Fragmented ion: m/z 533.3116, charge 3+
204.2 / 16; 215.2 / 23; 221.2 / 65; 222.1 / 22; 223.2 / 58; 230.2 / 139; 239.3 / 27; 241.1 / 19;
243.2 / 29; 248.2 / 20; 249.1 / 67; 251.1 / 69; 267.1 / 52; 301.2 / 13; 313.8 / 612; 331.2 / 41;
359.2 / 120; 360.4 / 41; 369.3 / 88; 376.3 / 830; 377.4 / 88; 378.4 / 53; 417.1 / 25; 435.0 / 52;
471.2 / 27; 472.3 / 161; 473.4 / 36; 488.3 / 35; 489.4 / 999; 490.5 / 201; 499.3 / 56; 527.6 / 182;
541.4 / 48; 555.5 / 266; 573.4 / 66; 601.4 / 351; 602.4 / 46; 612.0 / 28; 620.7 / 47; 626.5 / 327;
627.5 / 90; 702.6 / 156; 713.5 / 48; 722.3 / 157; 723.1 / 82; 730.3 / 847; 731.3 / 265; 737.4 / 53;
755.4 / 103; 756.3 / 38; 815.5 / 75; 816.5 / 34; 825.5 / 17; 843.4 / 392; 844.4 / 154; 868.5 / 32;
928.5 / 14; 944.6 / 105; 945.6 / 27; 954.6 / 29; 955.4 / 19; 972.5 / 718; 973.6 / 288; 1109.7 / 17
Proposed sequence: [TMT6plex]-ELEELEHLK[TMT6plex]
Certainty: 99%
Modifications: a TMT 6/10/11-plex tag on the N-terminus and a TMT 6/10/11-plex tag on K9; Share of listed intensity explained: 83%; Bonds covered: 8 of 8; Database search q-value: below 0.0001; Protein match: Carboxypeptidase A1 (Cpa1, Q7TPZ8); Protein positions: 41-49; Neutral mass: 1596.913 Da; Order taken from the database: none
Assignments: y3++ = 313.8; a1+ = 331.2; b1+ = 359.2; b1+ M+1 = 360.4; y4-H2O++ = 369.3; y1+ = 376.3; y1+ M+1 = 377.4; y5++ = 435.0; b2+ = 472.3; b2+ M+1 = 473.4; y2+ = 489.4; y2+ M+1 = 490.5; y6++ = 499.3; precursor-H2O+++ = 527.6; b7++ = 555.5; a3+ = 573.4; b3+ = 601.4; b3+ M+1 = 602.4; y8++ = 620.7; y3+ = 626.5; y3+ M+1 = 627.5; b4+ = 730.3; b4+ M+1 = 731.3; y4-H2O+ = 737.4; y4+ = 755.4; y4+ M+1 = 756.3; b5+ = 843.4; b5+ M+1 = 844.4; y5+ = 868.5; b6-H2O+ = 954.6; b6-H2O+ M+1 = 955.4; b6+ = 972.5; b6+ M+1 = 973.6; b7+ = 1109.7

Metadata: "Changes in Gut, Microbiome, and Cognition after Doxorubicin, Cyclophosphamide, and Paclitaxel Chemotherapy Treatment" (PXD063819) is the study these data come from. Sample from Mus musculus. Mice were treated with chemotherapy (doxorubicin, cyclophosphamide and paclitaxel) to relate intestinal inflammation, gut microbiome changes and cognitive changes. Proteins were quantified in one TMT multiplex combining treated and control samples, split into basic-pH super-fractions. Proteins were subjected to digestion with trypsin. Instrument: Orbitrap Eclipse. Fragment masses are of low resolution, good to about 0.5 m/z.